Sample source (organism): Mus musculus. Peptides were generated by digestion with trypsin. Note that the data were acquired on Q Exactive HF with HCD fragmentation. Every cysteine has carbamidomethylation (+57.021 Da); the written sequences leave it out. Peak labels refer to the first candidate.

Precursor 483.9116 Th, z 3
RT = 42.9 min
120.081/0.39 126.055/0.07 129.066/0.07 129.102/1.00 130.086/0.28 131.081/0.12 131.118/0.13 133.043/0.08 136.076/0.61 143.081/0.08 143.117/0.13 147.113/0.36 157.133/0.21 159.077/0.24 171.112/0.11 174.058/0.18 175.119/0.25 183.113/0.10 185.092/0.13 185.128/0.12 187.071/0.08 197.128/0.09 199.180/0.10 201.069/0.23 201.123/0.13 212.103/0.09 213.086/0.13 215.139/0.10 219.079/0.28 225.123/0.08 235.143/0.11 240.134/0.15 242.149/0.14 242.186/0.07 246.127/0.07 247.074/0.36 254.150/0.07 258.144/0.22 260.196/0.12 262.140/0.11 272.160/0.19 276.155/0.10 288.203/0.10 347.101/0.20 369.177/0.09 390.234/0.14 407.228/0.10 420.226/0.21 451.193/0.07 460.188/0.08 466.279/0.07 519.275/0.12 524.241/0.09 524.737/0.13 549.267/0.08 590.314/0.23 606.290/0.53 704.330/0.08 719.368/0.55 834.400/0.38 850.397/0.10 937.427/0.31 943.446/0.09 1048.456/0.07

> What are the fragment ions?
y1+ +K at 147.11, y2+ +D at 262.14, y3+ +K at 390.23, y4+ +E at 519.28, y5+ +A at 590.31, y7+ +ME at 850.40, y8+ +S at 937.43, b2+ +TG at 159.08, b3+ +L at 272.16, y1-H2O+ at 129.10, y1-NH3+ at 130.09, y9-NH3+ at 1048.46, y9-H2O++ at 524.24, y9-NH3++ at 524.74, b3-H2O+ at 254.15, a2+ at 131.08

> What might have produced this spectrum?
TGLLQSMEAEKDK (very high)
Likely co-fragmented peptide: MDLGECLK [z=2] - b2+ at 247.07, y2+ at 260.20, y3+ at 420.23, y4+ at 549.27, y5+ at 606.29, y7+ at 834.40